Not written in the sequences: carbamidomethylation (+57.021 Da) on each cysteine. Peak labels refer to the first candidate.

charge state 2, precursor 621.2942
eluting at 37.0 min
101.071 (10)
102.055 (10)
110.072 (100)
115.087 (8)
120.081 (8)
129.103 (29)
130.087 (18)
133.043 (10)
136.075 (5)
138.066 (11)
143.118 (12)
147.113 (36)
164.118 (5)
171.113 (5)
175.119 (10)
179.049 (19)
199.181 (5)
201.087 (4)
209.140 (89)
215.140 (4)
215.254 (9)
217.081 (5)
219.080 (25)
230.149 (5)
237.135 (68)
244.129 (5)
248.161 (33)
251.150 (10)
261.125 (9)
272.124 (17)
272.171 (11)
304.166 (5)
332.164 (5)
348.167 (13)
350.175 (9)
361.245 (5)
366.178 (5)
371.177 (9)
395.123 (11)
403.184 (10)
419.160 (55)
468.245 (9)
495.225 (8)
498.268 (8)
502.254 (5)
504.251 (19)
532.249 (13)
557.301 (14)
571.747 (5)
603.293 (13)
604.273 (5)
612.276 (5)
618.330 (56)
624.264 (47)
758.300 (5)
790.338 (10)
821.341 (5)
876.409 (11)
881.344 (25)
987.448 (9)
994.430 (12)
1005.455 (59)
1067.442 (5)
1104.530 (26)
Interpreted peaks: 147.11 [y1]; 248.16 [y2]; 361.25 [y3]; 618.33 [y5]; 876.41 [y7]; 1005.46 [y8]; 1104.53 [y9]; 237.14 [b2]; 366.18 [b3]; 495.23 [b4]; 624.26 [b5]; 881.34 [b7]; 994.43 [b8]; 129.10 [y1-H2O]; 130.09 [y1-NH3]; 230.15 [y2-H2O]; 504.25 [y4-NH3]; 987.45 [y8-H2O]; 348.17 [b3-H2O]; 209.14 [a2]; 215.14 [internal IT]; 371.18 [internal PCI]; 102.06 [immonium E]; 110.07 [immonium H]; 133.04 [immonium C(cam)]
Hits:
1. HVEEEPCITK | 99%
Modifications: only the fixed ones; Calculated monoisotopic mass: 1240.5758 Da; Intensity explained: 64%; Bonds covered: 8 of 9; From protein: Cell growth-regulating nucleolar protein (LYAR, A0A8V0Y4W0); Position in protein: 256-265; Neutral mass: 1240.574 Da

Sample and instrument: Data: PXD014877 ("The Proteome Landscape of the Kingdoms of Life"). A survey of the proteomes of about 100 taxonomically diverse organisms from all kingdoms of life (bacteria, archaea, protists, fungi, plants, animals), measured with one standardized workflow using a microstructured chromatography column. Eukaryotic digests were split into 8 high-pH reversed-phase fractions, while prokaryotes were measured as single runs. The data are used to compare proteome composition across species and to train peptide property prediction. Experimental condition: organism: Gallus gallus; fraction: high-pH fraction 7. Protein digestion was performed with trypsin. Precursors were fragmented using HCD; instrument: Q Exactive.